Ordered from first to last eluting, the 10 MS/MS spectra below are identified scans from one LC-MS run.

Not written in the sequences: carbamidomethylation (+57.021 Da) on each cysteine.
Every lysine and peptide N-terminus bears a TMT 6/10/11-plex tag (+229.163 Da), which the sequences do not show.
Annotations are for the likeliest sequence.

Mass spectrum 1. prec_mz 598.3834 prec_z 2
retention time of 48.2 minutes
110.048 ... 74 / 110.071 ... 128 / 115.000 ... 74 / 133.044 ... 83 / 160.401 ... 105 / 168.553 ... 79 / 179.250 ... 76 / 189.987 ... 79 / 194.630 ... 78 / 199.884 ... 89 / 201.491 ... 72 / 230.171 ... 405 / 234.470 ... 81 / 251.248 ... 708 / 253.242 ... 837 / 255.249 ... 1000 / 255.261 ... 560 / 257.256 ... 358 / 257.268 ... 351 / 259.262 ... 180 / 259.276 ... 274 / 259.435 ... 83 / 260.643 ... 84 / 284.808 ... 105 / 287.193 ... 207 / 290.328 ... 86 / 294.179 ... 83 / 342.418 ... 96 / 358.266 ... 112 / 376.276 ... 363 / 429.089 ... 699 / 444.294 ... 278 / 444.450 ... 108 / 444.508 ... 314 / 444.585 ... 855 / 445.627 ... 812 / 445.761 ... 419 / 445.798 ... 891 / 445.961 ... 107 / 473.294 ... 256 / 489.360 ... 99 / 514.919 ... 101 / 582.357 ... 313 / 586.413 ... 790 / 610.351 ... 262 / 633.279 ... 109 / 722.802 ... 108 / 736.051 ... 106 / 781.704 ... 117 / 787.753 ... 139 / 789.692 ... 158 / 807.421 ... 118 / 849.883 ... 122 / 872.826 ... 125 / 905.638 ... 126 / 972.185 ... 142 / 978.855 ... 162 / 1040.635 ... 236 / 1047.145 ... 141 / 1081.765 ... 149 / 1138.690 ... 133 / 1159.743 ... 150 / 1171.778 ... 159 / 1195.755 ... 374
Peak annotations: 376.276 is y1+ +K, 489.360 is y2+ +L, 586.413 is y3+ +P, 287.193 is b1+ +G, 473.294 is b3+ +VS, 610.351 is b4+ +H, 358.266 is a2+, 582.357 is a4+, 1195.755 is precursor+, 110.071 is imm. H, 230.171 is tag ion
Sequence: GVSHPLK, 90%
Modifications: only the fixed ones | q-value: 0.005 | Precursor neutral mass: 1194.752 Da | Residues whose order the peaks leave open: V2-S3

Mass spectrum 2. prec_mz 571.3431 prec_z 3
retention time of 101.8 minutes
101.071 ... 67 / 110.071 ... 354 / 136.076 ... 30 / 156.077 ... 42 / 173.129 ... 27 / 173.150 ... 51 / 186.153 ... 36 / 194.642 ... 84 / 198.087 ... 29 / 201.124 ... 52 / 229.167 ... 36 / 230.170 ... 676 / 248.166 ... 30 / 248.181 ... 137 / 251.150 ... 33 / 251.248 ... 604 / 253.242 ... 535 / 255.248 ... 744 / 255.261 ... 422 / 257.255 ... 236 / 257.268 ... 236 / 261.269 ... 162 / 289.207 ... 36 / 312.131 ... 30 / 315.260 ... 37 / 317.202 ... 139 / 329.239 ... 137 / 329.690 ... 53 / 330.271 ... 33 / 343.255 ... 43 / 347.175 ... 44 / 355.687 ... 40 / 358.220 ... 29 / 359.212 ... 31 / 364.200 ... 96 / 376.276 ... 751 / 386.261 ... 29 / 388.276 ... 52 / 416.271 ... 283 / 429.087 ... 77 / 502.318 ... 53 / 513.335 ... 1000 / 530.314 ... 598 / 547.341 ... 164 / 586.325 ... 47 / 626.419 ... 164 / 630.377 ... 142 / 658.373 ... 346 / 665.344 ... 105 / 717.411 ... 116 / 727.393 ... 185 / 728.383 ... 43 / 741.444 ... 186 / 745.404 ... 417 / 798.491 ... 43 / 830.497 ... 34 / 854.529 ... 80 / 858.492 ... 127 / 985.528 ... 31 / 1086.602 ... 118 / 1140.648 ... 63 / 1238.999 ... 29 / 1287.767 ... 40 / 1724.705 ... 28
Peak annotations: 376.276 is y1+ +K, 513.335 is y2+ +H, 626.419 is y3+ +L, 741.444 is y4+ +D, 854.529 is y5+ +L, 317.202 is b1+ +S, 416.271 is b2+ +V, 530.314 is b3+ +N, 658.373 is b4+ +Q, 745.404 is b5+ +S, 858.492 is b6+ +L, 1086.602 is b8+ +LD, 727.393 is b5-H2O+, 728.383 is b5-NH3+, 289.207 is a1+, 388.276 is a2+, 502.318 is a3+, 630.377 is a4+, 717.411 is a5+, 830.497 is a6+, 173.129 is int. SL-CO, 201.124 is int. SL, 251.150 is int. LH, 101.071 is imm. Q, 110.071 is imm. H, 230.170 is tag ion
Sequence: SVNQSLLDLHK, 99%
Modifications: only the fixed ones | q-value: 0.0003 | Protein: Ferritin (FTH1, A0A3Q2E8Y3) | Precursor neutral mass: 1711.007 Da | Residues whose order the peaks leave open: none

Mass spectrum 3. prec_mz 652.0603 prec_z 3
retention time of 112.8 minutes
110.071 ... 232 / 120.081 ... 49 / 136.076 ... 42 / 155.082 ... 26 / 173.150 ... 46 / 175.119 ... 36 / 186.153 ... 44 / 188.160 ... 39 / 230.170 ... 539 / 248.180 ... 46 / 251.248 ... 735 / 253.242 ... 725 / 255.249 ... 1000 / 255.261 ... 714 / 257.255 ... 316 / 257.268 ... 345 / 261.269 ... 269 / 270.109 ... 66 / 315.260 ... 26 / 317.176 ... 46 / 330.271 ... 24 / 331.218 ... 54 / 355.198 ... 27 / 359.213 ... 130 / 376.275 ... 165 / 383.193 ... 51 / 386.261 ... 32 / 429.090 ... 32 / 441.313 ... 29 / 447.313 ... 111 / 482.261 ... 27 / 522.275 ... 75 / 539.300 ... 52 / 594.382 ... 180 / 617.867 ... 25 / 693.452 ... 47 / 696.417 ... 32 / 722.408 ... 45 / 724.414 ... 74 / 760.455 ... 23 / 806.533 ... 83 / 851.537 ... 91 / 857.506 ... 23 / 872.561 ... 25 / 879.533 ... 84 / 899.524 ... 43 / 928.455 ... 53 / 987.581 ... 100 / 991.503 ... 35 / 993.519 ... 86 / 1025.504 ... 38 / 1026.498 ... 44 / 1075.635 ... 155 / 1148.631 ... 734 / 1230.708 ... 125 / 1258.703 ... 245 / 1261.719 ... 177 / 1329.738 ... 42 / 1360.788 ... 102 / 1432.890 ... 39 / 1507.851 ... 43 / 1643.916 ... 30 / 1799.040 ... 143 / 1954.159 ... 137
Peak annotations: 376.275 is y1+ +K, 447.313 is y2+ +A, 594.382 is y3+ +F, 693.452 is y4+ +V, 806.533 is y5+ +L, 1075.635 is y8+ +PGD, 1432.890 is y9+ +K, 359.213 is b1+ +E, 522.275 is b2+ +Y, 879.533 is b3+ +K, 1148.631 is b6+ +PGD, 1261.719 is b7+ +L, 1360.788 is b8+ +V, 1507.851 is b9+ +F, 331.218 is a1+, 851.537 is a3+, 1954.159 is precursor+, 270.109 is int. PGD, 383.193 is int. PGDL, 482.261 is int. PGDLV, 120.081 is imm. F, 136.076 is imm. Y, 230.170 is tag ion
Sequence: EYKPGDLVFAK, 99%
Modifications: only the fixed ones | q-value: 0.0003 | Protein: Heparin binding growth factor (A0A3Q2E4X4) | Precursor neutral mass: 1953.159 Da | Residues whose order the peaks leave open: P4-D6

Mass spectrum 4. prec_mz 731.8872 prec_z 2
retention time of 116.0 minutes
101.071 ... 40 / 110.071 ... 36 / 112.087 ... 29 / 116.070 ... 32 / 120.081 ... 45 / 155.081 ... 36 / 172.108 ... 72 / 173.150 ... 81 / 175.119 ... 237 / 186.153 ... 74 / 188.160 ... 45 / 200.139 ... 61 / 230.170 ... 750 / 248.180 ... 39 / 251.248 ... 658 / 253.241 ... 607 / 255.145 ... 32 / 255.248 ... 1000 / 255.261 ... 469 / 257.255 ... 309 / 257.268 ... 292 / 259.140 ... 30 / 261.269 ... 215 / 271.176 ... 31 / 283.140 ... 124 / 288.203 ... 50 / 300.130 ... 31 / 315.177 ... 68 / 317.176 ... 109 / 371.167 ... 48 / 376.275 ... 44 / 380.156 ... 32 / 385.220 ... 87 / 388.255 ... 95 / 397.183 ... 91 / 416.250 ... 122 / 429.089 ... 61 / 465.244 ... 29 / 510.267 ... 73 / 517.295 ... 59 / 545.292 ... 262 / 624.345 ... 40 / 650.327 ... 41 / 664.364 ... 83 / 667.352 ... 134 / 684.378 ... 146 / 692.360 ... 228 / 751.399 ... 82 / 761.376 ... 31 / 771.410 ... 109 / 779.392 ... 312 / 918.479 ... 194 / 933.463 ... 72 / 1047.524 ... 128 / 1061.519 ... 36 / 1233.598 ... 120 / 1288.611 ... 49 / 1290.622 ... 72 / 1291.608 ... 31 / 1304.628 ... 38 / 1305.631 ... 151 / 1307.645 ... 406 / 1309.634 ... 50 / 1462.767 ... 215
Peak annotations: 175.119 is y1+ +R, 288.203 is y2+ +L, 684.378 is y6+, 771.410 is y7+ +S, 918.479 is y8+ +F, 1047.524 is y9+ +E, 416.250 is b1+ +W, 545.292 is b2+ +E, 692.360 is b3+ +F, 779.392 is b4+ +S, 933.463 is b6+ +PG, 1061.519 is b7+ +Q, 271.176 is y2-NH3+, 385.220 is y3-NH3+, 667.352 is y6-NH3+, 761.376 is b4-H2O+, 388.255 is a1+, 517.295 is a2+, 664.364 is a3+, 751.399 is a4+, 1462.767 is precursor+, 283.140 is int. PGQ, 300.130 is int. GQN, 397.183 is int. PGQN, 510.267 is int. PGQNL, 101.071 is imm. Q, 112.087 is imm. R-NH3, 120.081 is imm. F, 230.170 is tag ion
Sequence: WEFSPGQNLR, 99%
Modifications: only the fixed ones | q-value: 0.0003 | Protein: H(+)-transporting two-sector ATPase (A0A3Q2EC50) | Precursor neutral mass: 1461.760 Da | Residues whose order the peaks leave open: P5-G6

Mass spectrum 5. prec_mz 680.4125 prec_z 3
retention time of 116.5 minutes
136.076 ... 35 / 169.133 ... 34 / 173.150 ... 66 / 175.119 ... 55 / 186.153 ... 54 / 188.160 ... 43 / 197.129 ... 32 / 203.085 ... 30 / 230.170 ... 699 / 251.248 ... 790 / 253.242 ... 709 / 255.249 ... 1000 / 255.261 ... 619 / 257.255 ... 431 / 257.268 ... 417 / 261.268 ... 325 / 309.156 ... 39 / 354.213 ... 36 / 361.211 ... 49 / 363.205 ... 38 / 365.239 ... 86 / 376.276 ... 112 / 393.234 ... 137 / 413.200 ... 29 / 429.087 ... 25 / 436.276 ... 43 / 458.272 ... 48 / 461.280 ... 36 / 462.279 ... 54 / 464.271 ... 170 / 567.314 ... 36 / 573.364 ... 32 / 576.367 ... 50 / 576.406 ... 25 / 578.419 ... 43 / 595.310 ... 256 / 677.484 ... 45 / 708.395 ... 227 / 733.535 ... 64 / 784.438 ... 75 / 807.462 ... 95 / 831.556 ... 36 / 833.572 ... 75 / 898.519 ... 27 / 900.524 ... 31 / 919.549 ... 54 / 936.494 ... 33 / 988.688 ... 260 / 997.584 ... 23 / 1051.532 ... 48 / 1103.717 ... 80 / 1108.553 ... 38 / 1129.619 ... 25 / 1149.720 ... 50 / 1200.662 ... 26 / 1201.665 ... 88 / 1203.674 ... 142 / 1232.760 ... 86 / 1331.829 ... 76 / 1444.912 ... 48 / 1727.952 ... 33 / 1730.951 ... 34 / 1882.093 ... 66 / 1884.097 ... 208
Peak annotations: 376.276 is y1+ +K, 733.535 is y2+ +K, 988.688 is y5+ +GVV, 1103.717 is y6+ +D, 1232.760 is y7+ +E, 1331.829 is y8+ +V, 1444.912 is y9+ +L, 393.234 is b1+ +Y, 464.271 is b2+ +A, 595.310 is b3+ +M, 708.395 is b4+ +L, 807.462 is b5+ +V, 1051.532 is b7+ +ED, 1108.553 is b8+ +G, 365.239 is a1+, 436.276 is a2+, 567.314 is a3+, 136.076 is imm. Y, 230.170 is tag ion
Sequence: YAMLVEDGVVKK, 99%
Modifications: only the fixed ones | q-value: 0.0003 | Protein: Peroxiredoxin-5 (A0A3Q2E111) | Precursor neutral mass: 2038.216 Da | Residues whose order the peaks leave open: none

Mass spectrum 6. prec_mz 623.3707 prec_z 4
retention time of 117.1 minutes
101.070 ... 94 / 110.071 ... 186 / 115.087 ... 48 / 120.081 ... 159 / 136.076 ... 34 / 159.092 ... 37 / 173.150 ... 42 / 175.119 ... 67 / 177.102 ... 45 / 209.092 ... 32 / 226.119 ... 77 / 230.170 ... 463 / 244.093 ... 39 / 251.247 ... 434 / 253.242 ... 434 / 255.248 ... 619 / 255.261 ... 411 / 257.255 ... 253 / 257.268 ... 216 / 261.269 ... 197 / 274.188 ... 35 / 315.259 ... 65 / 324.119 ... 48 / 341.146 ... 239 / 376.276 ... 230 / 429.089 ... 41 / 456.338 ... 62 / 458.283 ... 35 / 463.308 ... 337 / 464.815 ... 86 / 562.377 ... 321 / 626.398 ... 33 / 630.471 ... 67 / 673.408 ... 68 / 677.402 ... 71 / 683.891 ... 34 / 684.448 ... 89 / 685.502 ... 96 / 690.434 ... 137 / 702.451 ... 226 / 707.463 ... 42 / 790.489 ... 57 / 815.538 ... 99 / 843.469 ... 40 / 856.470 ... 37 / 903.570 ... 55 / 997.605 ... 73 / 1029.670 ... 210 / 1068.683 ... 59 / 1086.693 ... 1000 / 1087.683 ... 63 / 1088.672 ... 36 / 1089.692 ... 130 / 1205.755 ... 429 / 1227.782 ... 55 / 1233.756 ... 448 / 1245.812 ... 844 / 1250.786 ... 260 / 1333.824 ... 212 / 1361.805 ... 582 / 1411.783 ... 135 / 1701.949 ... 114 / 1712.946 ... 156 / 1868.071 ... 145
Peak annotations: 376.276 is y1+ +K, 463.308 is y2+ +S, 562.377 is y3+ +V, 690.434 is y4+ +Q, 815.538 is b3+ +KVE, 464.815 is b4++ +L, 1029.670 is b5+ +T, 1086.693 is b6+ +G, 1233.756 is b7+ +F, 1701.949 is b11+, 673.408 is y4-NH3+, 1068.683 is b6-H2O+, 341.146 is int. PQD, 101.070 is imm. Q, 120.081 is imm. F, 230.170 is tag ion
Sequence: KVELTGFQPQDVQVSK, 99%
Modifications: only the fixed ones | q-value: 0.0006 | Protein: Ubiquinol-cytochrome c reductase core protein 2b (A0A3Q2DA38) | Precursor neutral mass: 2489.454 Da | Residues whose order the peaks leave open: K1-E3, Q8-D11

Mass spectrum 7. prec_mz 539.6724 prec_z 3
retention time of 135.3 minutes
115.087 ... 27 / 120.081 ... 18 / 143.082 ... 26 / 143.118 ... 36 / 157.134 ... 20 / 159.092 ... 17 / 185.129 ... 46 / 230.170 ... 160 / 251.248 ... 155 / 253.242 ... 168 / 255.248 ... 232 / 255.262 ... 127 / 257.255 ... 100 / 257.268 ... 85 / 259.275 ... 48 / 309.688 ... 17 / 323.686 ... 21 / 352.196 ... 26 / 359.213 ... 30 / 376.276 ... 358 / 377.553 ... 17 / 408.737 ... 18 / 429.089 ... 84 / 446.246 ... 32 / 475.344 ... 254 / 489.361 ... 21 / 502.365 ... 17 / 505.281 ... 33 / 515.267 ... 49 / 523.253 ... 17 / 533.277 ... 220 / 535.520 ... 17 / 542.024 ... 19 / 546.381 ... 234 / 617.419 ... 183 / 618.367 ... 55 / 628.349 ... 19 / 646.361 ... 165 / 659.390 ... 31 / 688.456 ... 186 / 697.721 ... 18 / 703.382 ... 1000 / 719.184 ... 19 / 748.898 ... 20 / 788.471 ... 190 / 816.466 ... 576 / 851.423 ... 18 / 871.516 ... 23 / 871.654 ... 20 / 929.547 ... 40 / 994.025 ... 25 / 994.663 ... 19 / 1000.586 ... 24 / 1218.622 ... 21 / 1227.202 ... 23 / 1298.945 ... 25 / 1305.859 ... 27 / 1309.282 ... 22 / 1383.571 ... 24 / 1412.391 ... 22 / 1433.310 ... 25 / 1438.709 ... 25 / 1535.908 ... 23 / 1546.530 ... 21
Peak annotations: 376.276 is y1+ +K, 475.344 is y2+ +V, 546.381 is y3+ +A, 617.419 is y4+ +A, 688.456 is y5+ +A, 359.213 is b1+ +E, 446.246 is b2+ +S, 533.277 is b3+ +S, 646.361 is b4+ +I, 703.382 is b5+ +G, 816.466 is b6+ +I, 929.547 is b7+ +L, 1000.586 is b8+ +A, 515.267 is b3-H2O+, 628.349 is b4-H2O+, 505.281 is a3+, 618.367 is a4+, 788.471 is a6+, 115.087 is int. AA-CO, 143.082 is int. AA, 157.134 is int. LA-CO, 185.129 is int. LA, 230.170 is tag ion
Sequence: ESSIGILAAAVK, 99%
Modifications: only the fixed ones | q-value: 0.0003 | Precursor neutral mass: 1615.995 Da | Residues whose order the peaks leave open: none

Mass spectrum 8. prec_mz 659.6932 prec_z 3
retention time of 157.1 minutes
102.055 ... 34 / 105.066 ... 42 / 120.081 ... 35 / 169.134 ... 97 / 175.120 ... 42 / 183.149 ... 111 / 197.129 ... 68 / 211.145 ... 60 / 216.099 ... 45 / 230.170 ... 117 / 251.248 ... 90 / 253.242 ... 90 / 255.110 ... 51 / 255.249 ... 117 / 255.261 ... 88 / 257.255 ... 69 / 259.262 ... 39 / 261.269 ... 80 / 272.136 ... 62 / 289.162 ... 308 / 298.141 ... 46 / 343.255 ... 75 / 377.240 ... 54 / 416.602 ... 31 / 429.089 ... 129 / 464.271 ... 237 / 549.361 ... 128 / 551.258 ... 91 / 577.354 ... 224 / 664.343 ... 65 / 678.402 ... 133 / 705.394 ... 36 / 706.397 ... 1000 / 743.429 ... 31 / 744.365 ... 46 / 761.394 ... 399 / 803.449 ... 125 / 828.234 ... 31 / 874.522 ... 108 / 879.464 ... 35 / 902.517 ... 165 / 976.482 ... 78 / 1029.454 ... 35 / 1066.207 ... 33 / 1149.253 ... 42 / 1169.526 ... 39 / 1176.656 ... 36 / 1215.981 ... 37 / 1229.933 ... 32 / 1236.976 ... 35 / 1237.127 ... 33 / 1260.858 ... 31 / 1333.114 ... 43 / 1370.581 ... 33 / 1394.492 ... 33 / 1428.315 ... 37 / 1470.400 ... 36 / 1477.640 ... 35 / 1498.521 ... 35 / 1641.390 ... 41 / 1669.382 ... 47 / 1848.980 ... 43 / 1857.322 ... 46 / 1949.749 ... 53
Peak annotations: 175.120 is y1+ +R, 289.162 is y2+ +N, 551.258 is y4+ +FD, 664.343 is y5+ +I, 761.394 is y6+ +P, 976.482 is y8+ +SQ, 377.240 is b1+ +F, 464.271 is b2+ +S, 577.354 is b3+ +L, 706.397 is b4+ +E, 803.449 is b5+ +P, 902.517 is b6+ +V, 272.136 is y2-NH3+, 744.365 is y6-NH3+, 549.361 is a3+, 678.402 is a4+, 874.522 is a6+, 169.134 is int. PV-CO, 183.149 is int. PI-CO, 197.129 is int. PV, 211.145 is int. PI, 216.099 is int. SQ, 102.055 is imm. E, 120.081 is imm. F, 230.170 is tag ion
Sequence: FSLEPVVSQPIFDNR, 99%
Modifications: only the fixed ones | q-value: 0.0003 | Protein: V-rel avian reticuloendotheliosis viral oncogene homolog A (A0A3Q2EL51) | Precursor neutral mass: 1976.058 Da | Residues whose order the peaks leave open: S8-Q9, F12-D13

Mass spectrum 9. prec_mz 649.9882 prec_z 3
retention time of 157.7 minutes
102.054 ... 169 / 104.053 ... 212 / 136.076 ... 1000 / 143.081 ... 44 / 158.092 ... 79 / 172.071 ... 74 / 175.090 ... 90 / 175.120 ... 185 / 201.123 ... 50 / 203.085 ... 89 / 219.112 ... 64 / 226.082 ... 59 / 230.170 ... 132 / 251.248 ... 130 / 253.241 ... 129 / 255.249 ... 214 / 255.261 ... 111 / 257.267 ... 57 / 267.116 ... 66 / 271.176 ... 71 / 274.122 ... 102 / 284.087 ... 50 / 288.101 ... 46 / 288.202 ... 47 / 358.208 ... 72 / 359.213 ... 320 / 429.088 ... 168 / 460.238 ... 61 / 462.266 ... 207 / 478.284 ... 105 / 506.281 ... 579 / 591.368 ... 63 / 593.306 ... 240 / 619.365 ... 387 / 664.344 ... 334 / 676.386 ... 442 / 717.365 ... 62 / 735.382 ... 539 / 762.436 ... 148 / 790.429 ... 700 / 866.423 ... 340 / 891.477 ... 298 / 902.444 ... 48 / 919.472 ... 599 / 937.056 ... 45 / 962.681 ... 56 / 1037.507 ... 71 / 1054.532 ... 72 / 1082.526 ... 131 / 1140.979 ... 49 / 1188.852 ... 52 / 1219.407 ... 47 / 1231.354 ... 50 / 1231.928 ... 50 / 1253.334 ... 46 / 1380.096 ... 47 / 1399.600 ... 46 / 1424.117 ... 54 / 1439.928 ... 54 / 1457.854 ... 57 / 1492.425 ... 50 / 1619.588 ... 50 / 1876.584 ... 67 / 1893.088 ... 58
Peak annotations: 175.120 is y1+ +R, 288.202 is y2+ +L, 462.266 is y4+ +SS, 593.306 is y5+ +M, 664.344 is y6+ +A, 735.382 is y7+ +A, 866.423 is y8+ +M, 359.213 is b1+ +E, 506.281 is b2+ +F, 619.365 is b3+ +L, 676.386 is b4+ +G, 790.429 is b5+ +N, 919.472 is b6+ +E, 1082.526 is b7+ +Y, 158.092 is y1-NH3+, 271.176 is y2-NH3+, 358.208 is y3-NH3+, 717.365 is y7-H2O+, 902.444 is b6-NH3+, 478.284 is a2+, 591.368 is a3+, 762.436 is a5+, 891.477 is a6+, 143.081 is int. AA, 172.071 is int. GN, 175.090 is int. MA-CO, 201.123 is int. SL, 203.085 is int. MA, 274.122 is int. MAA, 102.054 is imm. E, 104.053 is imm. M, 136.076 is imm. Y, 230.170 is tag ion
Sequence: EFLGNEYMAAMSSLR, 99%
Modifications: only the fixed ones | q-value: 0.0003 | Protein: Serotransferrin (A0A3Q2DRA0) | Precursor neutral mass: 1946.943 Da | Residues whose order the peaks leave open: none

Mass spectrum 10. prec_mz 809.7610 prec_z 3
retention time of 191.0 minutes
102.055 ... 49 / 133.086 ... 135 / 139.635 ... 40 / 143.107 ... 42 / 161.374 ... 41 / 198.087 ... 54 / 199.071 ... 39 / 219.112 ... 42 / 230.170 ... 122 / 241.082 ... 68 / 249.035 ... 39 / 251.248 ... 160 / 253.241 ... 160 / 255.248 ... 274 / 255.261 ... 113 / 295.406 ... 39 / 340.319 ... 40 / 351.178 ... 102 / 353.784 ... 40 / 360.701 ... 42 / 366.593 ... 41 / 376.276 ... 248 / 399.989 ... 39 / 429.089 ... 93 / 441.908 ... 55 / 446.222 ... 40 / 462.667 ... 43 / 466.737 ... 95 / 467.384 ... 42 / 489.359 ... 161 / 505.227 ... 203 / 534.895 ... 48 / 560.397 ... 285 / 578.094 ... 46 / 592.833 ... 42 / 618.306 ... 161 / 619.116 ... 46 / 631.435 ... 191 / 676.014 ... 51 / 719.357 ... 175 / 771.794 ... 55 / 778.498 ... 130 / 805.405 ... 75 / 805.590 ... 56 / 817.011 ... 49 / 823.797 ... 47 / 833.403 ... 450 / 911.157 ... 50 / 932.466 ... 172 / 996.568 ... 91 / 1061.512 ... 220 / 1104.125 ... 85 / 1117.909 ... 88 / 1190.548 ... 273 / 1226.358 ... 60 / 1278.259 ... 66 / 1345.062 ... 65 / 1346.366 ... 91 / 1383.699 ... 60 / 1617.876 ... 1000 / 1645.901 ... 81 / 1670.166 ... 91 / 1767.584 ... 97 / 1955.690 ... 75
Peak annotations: 376.276 is y1+ +K, 489.359 is y2+ +I, 560.397 is y3+ +A, 631.435 is y4+ +A, 778.498 is y5+ +F, 996.568 is y7+ +SM, 505.227 is b2+ +CD, 618.306 is b3+ +L, 719.357 is b4+ +T, 833.403 is b5+ +N, 932.466 is b6+ +V, 1061.512 is b7+ +E, 1190.548 is b8+ +E, 805.405 is a5+, 102.055 is imm. E, 230.170 is tag ion
Sequence: CDLTNVEEIQSMFAAIK, 99%
Modifications: only the fixed ones | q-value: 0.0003 | Protein: Dehydrogenase/reductase SDR family member 11 (A0A3Q2D9Y8) | Precursor neutral mass: 2426.261 Da | Residues whose order the peaks leave open: C1-D2, I9-Q10, S11-M12

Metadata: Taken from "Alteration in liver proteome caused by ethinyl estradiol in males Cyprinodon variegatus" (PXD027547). The sample analysed here came from Cyprinodon variegatus. Sample conditions: run type: fraction series; material: liver; sex: male; TMT mix: 5 ethinyl estradiol 100 ng/L pools and 5 solvent control (DMSO) pools; time: 7 days exposure. Digestion of the proteins employed trypsin. Instrument: LTQ Orbitrap Elite.